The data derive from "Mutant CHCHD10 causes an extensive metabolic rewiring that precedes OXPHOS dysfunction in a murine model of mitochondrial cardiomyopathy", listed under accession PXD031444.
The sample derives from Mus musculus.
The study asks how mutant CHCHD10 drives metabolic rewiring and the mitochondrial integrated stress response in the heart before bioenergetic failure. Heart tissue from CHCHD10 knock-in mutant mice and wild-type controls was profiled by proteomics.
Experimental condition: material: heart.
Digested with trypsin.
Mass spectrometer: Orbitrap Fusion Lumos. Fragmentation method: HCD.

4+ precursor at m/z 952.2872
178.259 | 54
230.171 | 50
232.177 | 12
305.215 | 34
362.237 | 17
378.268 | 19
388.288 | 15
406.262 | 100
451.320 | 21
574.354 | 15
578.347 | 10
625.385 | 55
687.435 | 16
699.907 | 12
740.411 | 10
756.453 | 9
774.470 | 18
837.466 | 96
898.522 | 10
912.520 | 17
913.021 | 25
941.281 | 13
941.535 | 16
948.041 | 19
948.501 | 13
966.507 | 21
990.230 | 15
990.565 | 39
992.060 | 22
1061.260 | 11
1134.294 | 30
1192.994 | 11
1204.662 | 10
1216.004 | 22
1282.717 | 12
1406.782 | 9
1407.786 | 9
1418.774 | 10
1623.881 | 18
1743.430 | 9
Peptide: (+304.21)-TPALSPQRPLTTQQPQ(+0.98)SGTLK(+304.21)EPDSSK(+304.21) - possible; alternatively (+304.21)-TPALSPQRPLTTQQPQSGTLK(+304.21)EPDSSK(+304.21) isolated at M+1 - unlikely; alternatively (+304.21)-TPALSPQRPLTTQQ(+0.98)PQSGTLK(+304.21)EPDSSK(+304.21) - unlikely; alternatively (+304.21)-TPALSPQRPLTTQ(+0.98)QPQSGTLK(+304.21)EPDSSK(+304.21) - unlikely
Protein match: Synapsin-2 (Syn2, Q64332)
Residues: 422-448
Peaks accounted for, assuming the first:
178.259 | 54 [?]
230.171 | 50 [?]
232.177 | 12 [?]
305.215 | 34 [cleaved tag]
362.237 | 17 [?]
378.268 | 19 [a1]
388.288 | 15 [?]
406.262 | 100 [b1]
451.320 | 21 [y1]
574.354 | 15 [b3]
578.347 | 10 [b8++]
625.385 | 55 [y3]
687.435 | 16 [b4]
699.907 | 12 [y7++]
740.411 | 10 [y4]
756.453 | 9 [y8++]
774.470 | 18 [b5]
837.466 | 96 [y5]
898.522 | 10 [?]
912.520 | 17 [b14++]
913.021 | 25 [b14++ isotope]
941.281 | 13 [?]
941.535 | 16 [?]
948.041 | 19 [?]
948.501 | 13 [y6-H2O]
966.507 | 21 [y6]
990.230 | 15 [?]
990.565 | 39 [b22+++]
992.060 | 22 [y13++]
1061.260 | 11 [b24+++]
1134.294 | 30 [y26+++]
1192.994 | 11 [?]
1204.662 | 10 [b20++]
1216.004 | 22 [?]
1282.717 | 12 [?]
1406.782 | 9 [?]
1407.786 | 9 [?]
1418.774 | 10 [?]
1623.881 | 18 [?]
1743.430 | 9 [?]